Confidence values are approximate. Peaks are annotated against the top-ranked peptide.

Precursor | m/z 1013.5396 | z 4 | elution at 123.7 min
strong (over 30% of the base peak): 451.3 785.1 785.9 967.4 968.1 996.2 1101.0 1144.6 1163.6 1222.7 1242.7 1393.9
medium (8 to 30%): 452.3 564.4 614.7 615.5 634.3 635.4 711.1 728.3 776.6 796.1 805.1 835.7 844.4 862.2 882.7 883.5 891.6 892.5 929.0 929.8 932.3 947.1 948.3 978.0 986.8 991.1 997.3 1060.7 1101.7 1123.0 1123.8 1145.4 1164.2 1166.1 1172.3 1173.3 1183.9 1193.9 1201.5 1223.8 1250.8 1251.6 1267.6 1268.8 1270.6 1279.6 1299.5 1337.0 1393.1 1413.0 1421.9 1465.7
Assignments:
* 451.3 = y1
* 564.4 = y2
* 635.4 = y3
* 1123.8 = y8
* 1267.6 = y10
* 634.3 = y10(2+)
* 805.1 = y15(2+)
* 1193.9 = y24(2+)
* 785.1 = b11(2+)
* 862.2 = b13(2+)
* 1101.0 = b18(2+)
* 1144.6 = b19(2+)
* 1250.8 = b22(2+)
* 1279.6 = b23(2+)
* 1393.1 = b26(2+)
* 452.3 = y1 isotope
Call: (+304.21)-IQIPNDSRPENPGPLGPISGVGGGGLGSGSDDNALK(+304.21)
Probability correct: 0.99
Modifications: a TMTpro tag on the N-terminus and a TMTpro tag on K36; Chemical formula: C161[13C]14H286N46[15N]4O59; Theoretical neutral mass: 4050.1267 Da; Backbone bonds with an ion: 13 of 35; Stretches of unproven order: I1-N11, P14-I18, G20-V21, G24-L26, G27-S28, G29-N33

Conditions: Sampled organism(s): Homo sapiens. The sample: strain: HEK293T; material: cell lysate, soluble fraction after heating; treatment: thermal gradient 42-62 °C (PISA); fraction: 3. Protease used: trypsin. Acquisition: CID on Orbitrap Eclipse. Fragment tolerance: 0.5 m/z.